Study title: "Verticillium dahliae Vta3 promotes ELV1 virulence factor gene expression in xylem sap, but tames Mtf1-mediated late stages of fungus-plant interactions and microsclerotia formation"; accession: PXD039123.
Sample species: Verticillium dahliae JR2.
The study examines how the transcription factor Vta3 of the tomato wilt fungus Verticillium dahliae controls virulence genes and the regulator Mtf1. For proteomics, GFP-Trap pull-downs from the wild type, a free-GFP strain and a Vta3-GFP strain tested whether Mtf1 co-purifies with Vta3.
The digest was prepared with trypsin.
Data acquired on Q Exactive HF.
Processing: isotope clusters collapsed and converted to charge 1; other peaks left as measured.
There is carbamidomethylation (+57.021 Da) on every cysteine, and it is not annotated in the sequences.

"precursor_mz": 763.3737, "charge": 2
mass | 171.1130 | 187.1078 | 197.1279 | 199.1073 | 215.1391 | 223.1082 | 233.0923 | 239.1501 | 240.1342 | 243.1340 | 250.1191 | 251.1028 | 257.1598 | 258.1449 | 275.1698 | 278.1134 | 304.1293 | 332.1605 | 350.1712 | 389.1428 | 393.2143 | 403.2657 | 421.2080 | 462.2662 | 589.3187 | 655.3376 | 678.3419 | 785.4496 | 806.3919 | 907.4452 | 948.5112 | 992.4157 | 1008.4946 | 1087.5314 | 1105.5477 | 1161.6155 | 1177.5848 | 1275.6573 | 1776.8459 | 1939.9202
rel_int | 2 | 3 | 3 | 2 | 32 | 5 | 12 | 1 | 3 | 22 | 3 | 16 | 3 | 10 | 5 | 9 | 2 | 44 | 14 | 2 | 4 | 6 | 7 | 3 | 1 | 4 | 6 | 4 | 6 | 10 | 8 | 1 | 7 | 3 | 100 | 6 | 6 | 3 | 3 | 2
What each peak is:
mz,ion
171.1130,int(VA)
187.1078,int(SV)
199.1073,int(PT)
223.1082,a2
233.0923,b2-H2O
240.1342,int(SVA-H2O)
251.1028,b2
258.1449,int(SVA)
332.1605,b3-H2O
350.1712,b3
393.2143,a4
421.2080,b4
462.2662,y4
678.3419,y6
907.4452,y8
1008.4946,y9
1087.5314,y10-H2O
1105.5477,y10
1275.6573,y12
What it could be:
* YSVAPTTQSESVTR 90%
Mods: none
Formula: C64H104N18O25
Calculated monoisotopic mass: 1524.7420 Da
Intensity explained: 66%
Bond coverage: 7 of 13
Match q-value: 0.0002
From protein: Uncharacterized protein (BJF96_g8607, A0A2J8CKR7)
Residues the ladder does not order: Y1-S2, T7-Q8, S9-E10, S11-R14